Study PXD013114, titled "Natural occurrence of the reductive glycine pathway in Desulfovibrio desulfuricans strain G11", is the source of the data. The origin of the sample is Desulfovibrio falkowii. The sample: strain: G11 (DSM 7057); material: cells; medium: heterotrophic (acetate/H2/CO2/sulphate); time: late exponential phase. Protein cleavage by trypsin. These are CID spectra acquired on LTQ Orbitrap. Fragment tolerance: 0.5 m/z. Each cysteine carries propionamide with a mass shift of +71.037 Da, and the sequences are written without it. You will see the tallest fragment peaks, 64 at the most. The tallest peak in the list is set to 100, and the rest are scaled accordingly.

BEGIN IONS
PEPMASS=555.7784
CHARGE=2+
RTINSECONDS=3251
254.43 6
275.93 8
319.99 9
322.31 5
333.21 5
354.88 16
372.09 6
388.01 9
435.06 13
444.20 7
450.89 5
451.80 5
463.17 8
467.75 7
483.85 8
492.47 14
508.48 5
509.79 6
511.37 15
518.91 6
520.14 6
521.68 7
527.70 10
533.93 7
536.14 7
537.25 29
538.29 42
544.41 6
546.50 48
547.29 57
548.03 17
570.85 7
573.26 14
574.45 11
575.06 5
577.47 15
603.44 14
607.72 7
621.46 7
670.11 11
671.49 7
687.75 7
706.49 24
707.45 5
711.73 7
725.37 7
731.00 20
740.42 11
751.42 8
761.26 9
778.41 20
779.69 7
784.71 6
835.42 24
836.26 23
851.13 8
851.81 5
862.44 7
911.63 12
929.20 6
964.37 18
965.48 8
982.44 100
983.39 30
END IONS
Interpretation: KFEMLEADK (near certain)
Mass error: -0.4 ppm
Intensity explained: 31%
Backbone bonds with an ion: 5 of 8
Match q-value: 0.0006
From protein: Adenylyl-sulfate reductase subunit beta (aprB, A0ABQ0E4E0)
Species: Desulfovibrio falkowii
Measured neutral mass: 1109.542 Da
Residues the ladder does not order: L5-E6, A7-K9
Peak labels: y3 = 333.21 | y6 = 706.49 | y7 = 835.42 | y8 = 982.44 | b4 = 536.14 | b6 = 778.41 | y4-H2O = 444.20 | p-H2O(2+) = 546.50 | y6 iso1 = 707.45 | y8 iso1 = 983.39